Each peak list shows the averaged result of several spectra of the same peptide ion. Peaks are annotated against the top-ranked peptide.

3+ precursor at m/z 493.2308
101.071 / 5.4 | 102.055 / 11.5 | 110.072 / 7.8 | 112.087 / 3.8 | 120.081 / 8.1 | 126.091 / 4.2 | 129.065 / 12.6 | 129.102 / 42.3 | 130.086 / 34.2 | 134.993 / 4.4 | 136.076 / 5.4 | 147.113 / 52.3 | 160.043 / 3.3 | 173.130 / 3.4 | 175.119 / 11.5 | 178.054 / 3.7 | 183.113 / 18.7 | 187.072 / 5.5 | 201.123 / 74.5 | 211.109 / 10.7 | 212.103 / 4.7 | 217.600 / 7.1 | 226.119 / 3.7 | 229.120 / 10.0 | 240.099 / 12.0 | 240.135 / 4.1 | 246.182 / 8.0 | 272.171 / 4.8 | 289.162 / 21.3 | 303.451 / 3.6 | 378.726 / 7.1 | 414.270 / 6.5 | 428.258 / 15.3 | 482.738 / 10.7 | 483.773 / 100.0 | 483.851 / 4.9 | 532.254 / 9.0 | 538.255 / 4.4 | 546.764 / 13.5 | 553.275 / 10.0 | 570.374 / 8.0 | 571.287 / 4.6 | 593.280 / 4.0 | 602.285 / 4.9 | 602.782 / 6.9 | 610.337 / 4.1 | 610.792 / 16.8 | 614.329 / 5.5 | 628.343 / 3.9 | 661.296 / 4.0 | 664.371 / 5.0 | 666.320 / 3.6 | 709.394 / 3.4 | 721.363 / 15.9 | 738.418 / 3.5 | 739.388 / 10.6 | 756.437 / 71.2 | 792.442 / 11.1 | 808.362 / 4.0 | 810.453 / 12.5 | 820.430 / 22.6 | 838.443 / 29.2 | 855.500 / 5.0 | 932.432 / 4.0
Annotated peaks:
ion	m/z
y1+ +R	175.119
y2+ +N	289.162
y4+ +QD	532.254
y5+ +E	661.296
y6+ +F	808.362
y7++ +R	482.738
y8++ +Q	546.764
y9++ +Q	610.792
y8-NH3++	538.255
y9-NH3++	602.285
y10-NH3++	666.320
b2-H2O+	240.099
a1+	102.055
Q immonium	101.071
R-NH3 immonium	112.087
F immonium	120.081
y9-NH3++ isotope	602.782
Top hit: EQQQRFEQDNR
Match confidence: 99%
PTMs: none
Monoisotopic mass: 1476.6706 Da
Share of listed intensity explained: 18%
From protein: Elongation factor P--(R)-beta-lysine ligase (epmA, P0A8N7)
Species: Escherichia coli

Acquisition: Organism(s): Escherichia coli. The spectra were recorded with HCD fragmentation.